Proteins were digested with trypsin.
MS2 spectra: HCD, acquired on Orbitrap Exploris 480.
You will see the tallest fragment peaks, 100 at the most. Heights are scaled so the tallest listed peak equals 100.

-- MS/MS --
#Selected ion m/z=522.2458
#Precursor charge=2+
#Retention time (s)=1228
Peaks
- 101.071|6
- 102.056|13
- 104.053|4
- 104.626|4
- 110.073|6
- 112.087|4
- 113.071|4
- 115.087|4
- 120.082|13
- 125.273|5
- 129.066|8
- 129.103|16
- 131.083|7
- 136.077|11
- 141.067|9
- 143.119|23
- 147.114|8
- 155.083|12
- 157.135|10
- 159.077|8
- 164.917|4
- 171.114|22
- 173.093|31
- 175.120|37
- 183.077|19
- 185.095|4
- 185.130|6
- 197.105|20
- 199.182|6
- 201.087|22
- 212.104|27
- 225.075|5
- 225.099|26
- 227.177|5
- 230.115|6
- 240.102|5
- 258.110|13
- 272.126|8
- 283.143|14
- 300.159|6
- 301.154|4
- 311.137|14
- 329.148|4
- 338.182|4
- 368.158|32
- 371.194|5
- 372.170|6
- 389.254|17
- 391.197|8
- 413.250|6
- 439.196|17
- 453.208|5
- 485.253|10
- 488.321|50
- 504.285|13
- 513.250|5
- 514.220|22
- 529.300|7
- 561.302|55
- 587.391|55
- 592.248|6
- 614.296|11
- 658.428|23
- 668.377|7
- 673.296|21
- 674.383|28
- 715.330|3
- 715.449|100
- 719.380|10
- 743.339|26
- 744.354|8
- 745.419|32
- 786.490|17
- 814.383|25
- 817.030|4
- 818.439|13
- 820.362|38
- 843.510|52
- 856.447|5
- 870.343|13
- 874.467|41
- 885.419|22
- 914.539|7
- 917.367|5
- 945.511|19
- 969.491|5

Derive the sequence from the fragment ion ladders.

The precursor sits at m/z 522.2458 with charge 2+, so the neutral mass is 1042.477 Da.

The y-ion series, read from the C-terminus, with a start of 19.018 (water plus a proton):
y1 175.120: +156.102 = R
y2 338.182: +163.062 = Y
y3 485.253: +147.071 = F
y4 614.296: +129.043 = E
y5 743.339: +129.043 = E
y6 814.383: +71.044 = A
y7 885.419: +71.036 = A
The gap from the last y ion to the whole peptide (MH+) is 158.07, which corresponds to tentatively A + S, or G + T, order unknown

b series read N-terminus first; origin at a proton (1.007):
b2 159.077: +158.070 = tentatively A + S, or G + T, order unknown
b3 230.115: +71.038 = A
b4 301.154: +71.039 = A

Putting the steps together: [158.070 Da]AAEEFYR. This is not a full sequence.

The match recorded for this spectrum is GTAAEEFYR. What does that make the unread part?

158.070 = GT (calculated 158.069)
Calculated mass 1042.472 Da; observed 1042.477 Da.

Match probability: 0.99
Peak identities:
- imm E, 102.06
- imm R-17, 112.09
- imm F, 120.08
- a2, 131.08
- imm Y, 136.08
- b2-18, 141.07
- b2, 159.08
- y1, 175.12
- b3-18, 212.10
- b3, 230.12
- b4-18, 283.14
- b4, 301.15
- y2, 338.18
- y5^2+, 372.17
- y3, 485.25
- y4, 614.30
- y5, 743.34
- y6, 814.38
- y7, 885.42